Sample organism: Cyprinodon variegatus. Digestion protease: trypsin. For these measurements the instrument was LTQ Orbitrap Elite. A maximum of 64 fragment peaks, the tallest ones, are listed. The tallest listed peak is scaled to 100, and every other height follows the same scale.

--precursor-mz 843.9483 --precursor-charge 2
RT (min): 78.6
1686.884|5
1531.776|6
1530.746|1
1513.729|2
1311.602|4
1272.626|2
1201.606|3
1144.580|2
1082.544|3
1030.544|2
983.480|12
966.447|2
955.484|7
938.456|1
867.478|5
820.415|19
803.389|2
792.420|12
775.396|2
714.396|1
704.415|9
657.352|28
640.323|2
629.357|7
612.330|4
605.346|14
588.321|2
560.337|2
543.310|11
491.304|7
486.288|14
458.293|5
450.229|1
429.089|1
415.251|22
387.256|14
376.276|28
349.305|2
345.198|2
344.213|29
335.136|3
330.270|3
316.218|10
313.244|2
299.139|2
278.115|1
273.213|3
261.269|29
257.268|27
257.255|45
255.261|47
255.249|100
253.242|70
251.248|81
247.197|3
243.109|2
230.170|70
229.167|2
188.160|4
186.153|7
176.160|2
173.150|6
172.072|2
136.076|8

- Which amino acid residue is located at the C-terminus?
  K (lysine).

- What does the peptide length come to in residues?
  The peptide is 11 residues long.

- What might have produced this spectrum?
  (+229.16)-NAAGNYYVNDK(+229.16) [confident]

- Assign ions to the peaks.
  376.28 [y1]; 491.30 [y2]; 605.35 [y3]; 704.42 [y4]; 867.48 [y5]; 1030.54 [y6]; 1144.58 [y7]; 1201.61 [y8]; 344.21 [b1]; 415.25 [b2]; 486.29 [b3]; 543.31 [b4]; 657.35 [b5]; 820.42 [b6]; 983.48 [b7]; 1082.54 [b8]; 588.32 [y3-NH3]; 640.32 [b5-NH3]; 803.39 [b6-NH3]; 966.45 [b7-NH3]; 316.22 [a1]; 387.26 [a2]; 458.29 [a3]; 629.36 [a5]; 792.42 [a6]; 955.48 [a7]; 1686.88 [precursor]; 243.11 [int AGN]; 335.14 [int GNY]; 136.08 [Y immonium]; 230.17 [cleaved tag]